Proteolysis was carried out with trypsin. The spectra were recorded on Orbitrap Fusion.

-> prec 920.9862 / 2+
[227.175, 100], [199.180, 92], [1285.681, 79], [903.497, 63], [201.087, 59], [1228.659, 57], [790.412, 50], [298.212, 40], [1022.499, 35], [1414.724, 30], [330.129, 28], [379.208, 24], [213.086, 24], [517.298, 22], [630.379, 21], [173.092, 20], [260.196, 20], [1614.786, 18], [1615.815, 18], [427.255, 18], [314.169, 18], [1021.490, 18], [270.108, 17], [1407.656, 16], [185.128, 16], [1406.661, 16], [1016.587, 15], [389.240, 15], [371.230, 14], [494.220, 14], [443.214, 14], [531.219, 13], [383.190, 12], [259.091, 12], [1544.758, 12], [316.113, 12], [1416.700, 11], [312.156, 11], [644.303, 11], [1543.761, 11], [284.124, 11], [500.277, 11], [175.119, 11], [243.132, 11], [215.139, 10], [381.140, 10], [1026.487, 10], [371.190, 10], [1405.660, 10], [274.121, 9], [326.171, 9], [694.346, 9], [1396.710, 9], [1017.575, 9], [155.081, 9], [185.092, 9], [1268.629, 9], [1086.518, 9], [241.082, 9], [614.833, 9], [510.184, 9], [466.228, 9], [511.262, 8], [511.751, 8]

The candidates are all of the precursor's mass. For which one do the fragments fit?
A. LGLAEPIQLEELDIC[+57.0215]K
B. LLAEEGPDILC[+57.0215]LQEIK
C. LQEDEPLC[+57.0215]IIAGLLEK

B.

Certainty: firm
Ion assignments:
ion	m/z
GP internal	155.081
AE-28 internal	173.092
PD-28 internal	185.092
LA internal	185.128
a2	199.180
AE internal	201.087
PD internal	213.086
EI-28 internal	215.139
b2	227.175
EE-18 internal	241.082
EI internal	243.132
EE internal	259.091
y2	260.196
GPD internal	270.108
LC[+57.0215] internal	274.121
EGP internal	284.124
b3	298.212
LAE internal	314.169
EEG internal	316.113
PDI internal	326.171
AEE internal	330.129
LQE internal	371.190
y3-18	371.230
GPDI internal	383.190
y3	389.240
b4	427.255
LAEE internal	443.214
y4	517.298
C[+57.0215]LQE internal	531.219
y10^2+	614.833
y5	630.379
y6	790.412
y7	903.497
y8	1016.587
y10	1228.659
y11	1285.681
y12-18	1396.710
y12	1414.724
y13	1543.761
y13 isotope	1544.758